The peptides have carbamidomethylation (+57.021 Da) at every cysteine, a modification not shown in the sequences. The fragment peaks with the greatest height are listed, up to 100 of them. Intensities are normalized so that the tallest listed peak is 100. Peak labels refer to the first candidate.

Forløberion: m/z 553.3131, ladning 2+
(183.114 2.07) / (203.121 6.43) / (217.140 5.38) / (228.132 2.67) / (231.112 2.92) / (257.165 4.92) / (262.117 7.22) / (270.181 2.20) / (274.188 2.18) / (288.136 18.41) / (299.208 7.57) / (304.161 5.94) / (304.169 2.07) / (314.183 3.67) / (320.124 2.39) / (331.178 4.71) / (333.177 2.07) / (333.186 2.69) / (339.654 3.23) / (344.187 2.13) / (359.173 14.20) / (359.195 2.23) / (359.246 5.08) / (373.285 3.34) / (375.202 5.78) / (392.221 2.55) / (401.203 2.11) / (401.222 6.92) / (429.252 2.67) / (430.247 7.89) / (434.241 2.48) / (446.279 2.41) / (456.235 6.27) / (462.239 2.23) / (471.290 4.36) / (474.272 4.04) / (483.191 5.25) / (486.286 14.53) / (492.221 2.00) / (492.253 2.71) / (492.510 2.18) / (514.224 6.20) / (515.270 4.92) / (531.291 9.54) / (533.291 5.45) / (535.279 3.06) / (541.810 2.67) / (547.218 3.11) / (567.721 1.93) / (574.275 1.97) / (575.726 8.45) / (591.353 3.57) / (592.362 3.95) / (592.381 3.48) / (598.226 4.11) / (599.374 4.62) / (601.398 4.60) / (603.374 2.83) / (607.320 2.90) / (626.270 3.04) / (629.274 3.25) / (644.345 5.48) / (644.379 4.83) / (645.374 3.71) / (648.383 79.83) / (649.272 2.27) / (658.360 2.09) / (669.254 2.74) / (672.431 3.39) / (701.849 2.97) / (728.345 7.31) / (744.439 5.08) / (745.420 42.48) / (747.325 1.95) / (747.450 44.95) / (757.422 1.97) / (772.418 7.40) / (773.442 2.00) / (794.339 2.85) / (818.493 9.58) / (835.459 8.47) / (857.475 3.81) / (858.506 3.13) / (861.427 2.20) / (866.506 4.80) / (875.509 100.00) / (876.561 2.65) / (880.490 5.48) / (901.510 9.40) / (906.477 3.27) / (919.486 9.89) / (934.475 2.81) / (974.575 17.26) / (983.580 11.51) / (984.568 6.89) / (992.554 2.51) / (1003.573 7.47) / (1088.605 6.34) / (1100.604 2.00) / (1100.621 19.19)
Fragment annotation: 274.188 [y2], 591.353 [y5], 648.383 [y6], 747.450 [y7], 818.493 [y8], 875.509 [y9], 974.575 [y10], 231.112 [b2], 288.136 [b3], 359.173 [b4], 515.270 [b6], 257.165 [y2-NH3], 203.121 [a2], 331.178 [a4], 228.132 [int. VGA], 375.202 [int. GVFA]
Leading candidate: MVGAVGVFAVR - 99%
Theoretical neutral mass: 1104.6114 Da
Precursor error: +0.2 ppm
Explained intensity: 44%
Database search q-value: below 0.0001
Source protein: Organic solvent resistance transport system permease (CCNA_03809, A0A0H3CEF2)
Position in protein: 28-38
Precursor neutral mass: 1104.612 Da
Order taken from the database: V7-A9, V10-R11
Likely also present: MLPVFGYDDAPHGHAEVILK (4+, m/z 553.03): 672.431 [y6], 866.506 [y8], 1003.573 [y9], 1100.621 [y10]

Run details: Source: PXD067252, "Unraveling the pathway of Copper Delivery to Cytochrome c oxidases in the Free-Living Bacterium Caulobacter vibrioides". Sample source (organism): Caulobacter vibrioides NA1000. The sample: strain: NA1000; material: whole cells. Enzyme: trypsin. Acquisition was done on timsTOF Pro.